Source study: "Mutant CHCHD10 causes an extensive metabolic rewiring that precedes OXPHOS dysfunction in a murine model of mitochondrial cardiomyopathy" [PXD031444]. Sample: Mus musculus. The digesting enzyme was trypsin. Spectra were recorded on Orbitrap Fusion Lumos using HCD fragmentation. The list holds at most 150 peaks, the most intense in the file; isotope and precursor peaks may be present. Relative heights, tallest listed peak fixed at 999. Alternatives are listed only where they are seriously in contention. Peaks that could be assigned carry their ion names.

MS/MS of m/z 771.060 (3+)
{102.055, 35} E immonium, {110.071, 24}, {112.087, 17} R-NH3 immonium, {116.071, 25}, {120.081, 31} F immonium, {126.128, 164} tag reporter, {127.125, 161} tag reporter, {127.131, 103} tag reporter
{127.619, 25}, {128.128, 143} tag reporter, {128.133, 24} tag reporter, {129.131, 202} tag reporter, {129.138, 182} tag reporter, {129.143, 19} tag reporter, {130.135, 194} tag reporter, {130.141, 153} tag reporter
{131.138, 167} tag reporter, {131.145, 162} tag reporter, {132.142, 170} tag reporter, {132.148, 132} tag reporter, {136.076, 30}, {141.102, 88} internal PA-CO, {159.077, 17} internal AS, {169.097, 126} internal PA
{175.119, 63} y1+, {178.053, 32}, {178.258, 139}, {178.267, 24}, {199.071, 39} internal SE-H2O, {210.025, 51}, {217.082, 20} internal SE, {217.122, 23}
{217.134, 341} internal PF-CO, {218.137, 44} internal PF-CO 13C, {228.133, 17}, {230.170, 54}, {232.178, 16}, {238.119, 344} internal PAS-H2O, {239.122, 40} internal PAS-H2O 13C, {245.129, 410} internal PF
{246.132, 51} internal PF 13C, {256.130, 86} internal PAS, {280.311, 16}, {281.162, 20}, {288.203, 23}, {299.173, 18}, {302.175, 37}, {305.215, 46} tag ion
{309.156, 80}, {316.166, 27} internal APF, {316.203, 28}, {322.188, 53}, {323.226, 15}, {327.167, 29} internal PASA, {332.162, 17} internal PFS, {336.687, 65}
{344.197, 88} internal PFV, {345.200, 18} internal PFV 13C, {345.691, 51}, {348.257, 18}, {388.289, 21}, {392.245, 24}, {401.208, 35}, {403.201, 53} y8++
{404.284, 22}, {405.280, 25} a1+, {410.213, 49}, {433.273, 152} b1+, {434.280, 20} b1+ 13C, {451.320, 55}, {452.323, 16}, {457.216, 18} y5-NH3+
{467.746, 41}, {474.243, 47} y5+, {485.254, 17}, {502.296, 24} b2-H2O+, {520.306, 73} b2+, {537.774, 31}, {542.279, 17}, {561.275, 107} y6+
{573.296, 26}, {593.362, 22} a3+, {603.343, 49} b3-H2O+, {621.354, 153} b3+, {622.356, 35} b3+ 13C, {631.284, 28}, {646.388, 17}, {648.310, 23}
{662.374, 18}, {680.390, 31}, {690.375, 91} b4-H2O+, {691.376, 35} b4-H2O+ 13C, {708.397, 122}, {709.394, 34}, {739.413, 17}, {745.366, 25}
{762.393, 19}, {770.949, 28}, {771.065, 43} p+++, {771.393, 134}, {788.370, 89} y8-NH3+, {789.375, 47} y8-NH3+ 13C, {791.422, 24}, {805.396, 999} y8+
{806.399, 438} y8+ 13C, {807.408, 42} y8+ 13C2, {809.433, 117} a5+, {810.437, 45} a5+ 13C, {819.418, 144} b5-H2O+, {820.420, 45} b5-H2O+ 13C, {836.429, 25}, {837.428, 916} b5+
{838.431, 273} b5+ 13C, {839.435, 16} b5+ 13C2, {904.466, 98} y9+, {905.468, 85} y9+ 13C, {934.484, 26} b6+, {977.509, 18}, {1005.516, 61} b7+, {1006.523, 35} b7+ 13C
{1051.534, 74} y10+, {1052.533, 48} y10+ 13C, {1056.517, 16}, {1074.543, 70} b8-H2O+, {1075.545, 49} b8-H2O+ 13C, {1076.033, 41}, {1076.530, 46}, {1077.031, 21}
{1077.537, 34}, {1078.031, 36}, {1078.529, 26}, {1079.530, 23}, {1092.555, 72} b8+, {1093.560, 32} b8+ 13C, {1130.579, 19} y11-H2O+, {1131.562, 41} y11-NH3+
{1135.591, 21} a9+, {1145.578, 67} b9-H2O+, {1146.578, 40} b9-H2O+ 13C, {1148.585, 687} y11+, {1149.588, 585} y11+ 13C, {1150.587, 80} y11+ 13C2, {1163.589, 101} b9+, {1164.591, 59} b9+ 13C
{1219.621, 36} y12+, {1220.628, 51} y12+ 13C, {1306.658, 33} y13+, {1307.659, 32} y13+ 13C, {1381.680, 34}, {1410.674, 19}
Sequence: [TMTpro]-QSTSEPASAPFVPFSGGGQR
Chance of being right: 99%
Formula: C95[13C]7H156N26[15N]2O33; Backbone bonds with an ion: 14 of 19; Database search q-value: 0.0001; From protein: Tether containing UBX domain for GLUT4 (Aspscr1, Q8VBT9); Neutral mass: 2310.158 Da; Stretches of unproven order: S4-E5, P13-F14, G16-Q19